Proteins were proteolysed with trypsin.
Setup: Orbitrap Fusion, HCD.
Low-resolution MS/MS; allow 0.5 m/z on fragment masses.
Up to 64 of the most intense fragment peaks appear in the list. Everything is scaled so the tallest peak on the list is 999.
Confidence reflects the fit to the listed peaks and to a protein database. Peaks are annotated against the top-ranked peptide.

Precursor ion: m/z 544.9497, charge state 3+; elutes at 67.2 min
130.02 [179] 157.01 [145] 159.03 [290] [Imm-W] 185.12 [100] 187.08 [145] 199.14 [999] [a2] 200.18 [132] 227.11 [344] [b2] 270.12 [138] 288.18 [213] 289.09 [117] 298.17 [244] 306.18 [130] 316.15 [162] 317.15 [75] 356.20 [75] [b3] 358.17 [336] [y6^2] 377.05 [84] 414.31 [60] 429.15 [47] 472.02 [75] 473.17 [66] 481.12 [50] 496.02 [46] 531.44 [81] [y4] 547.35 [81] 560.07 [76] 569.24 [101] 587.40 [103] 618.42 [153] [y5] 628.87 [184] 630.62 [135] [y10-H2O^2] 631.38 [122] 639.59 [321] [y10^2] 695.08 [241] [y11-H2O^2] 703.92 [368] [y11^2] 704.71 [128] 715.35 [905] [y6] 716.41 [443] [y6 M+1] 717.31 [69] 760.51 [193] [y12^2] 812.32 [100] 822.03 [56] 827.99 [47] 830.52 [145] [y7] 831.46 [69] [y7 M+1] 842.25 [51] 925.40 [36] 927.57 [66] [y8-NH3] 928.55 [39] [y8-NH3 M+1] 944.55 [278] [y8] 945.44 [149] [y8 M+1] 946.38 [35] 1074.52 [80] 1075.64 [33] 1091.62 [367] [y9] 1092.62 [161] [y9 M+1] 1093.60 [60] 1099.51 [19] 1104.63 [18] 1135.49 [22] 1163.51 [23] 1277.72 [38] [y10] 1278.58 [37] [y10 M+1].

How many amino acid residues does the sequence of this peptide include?
13 amino acid residues.

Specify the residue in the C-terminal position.
Lysine, K.

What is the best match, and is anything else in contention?
LLEWFNDPSLRDK
Confidence: 99%

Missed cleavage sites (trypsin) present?
The chain stayed uncut after R11, which makes 1.

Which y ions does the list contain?
y4, y5, y6, y7, y8, y9, y10, y11 and y12.

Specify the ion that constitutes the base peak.
At m/z 199.14: a2, corresponding to the first 2 residues (LL), charge 1+, minus CO.

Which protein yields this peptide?
Rap guanine nucleotide exchange factor 2 (Rapgef2, Q8CHG7), residues 316 to 328.